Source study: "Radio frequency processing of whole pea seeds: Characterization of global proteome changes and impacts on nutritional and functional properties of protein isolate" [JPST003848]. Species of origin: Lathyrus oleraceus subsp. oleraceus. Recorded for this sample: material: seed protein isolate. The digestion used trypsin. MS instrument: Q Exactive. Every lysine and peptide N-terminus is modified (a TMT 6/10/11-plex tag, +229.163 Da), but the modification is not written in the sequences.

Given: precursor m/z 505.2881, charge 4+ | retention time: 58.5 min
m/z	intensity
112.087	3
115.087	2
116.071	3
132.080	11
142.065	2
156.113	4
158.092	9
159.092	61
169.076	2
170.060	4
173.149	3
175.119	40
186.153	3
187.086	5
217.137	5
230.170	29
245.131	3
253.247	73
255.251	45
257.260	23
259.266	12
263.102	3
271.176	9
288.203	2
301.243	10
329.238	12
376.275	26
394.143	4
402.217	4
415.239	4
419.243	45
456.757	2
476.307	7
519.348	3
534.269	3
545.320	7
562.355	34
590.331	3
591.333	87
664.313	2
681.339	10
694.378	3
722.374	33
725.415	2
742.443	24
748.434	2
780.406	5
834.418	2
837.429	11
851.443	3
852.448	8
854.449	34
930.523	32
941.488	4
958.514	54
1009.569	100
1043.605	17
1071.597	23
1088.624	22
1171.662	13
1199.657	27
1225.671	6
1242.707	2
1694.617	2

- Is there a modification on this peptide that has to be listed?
  No.

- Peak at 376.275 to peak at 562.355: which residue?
  Between the peaks lies a gap of 186.080, matching tryptophan (W), for which the residue mass is 186.079.

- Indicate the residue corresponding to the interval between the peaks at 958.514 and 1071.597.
  The spacing of 113.083 matches leucine or isoleucine (L/I), whose residue mass is 113.084.

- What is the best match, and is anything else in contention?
  LRQDSELQAWWK (99%)

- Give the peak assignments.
  112.09 Imm-R-NH3; 159.09 Imm-W; 230.17 intact tag; 376.28 y1; 415.24 b5 2+; 562.36 y2; 725.42 b4-NH3; 742.44 b4; 748.43 y3; 930.52 a6; 941.49 b6-NH3; 958.51 b6; 1009.57 parent 2+; 1043.61 a7; 1071.60 b7; 1171.66 a8; 1199.66 b8

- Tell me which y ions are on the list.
  y1, y2 and y3.

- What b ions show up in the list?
  b4, b5, b6, b7 and b8.

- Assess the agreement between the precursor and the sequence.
  The mass error is +4.1 ppm, as the calculated m/z is 505.2860.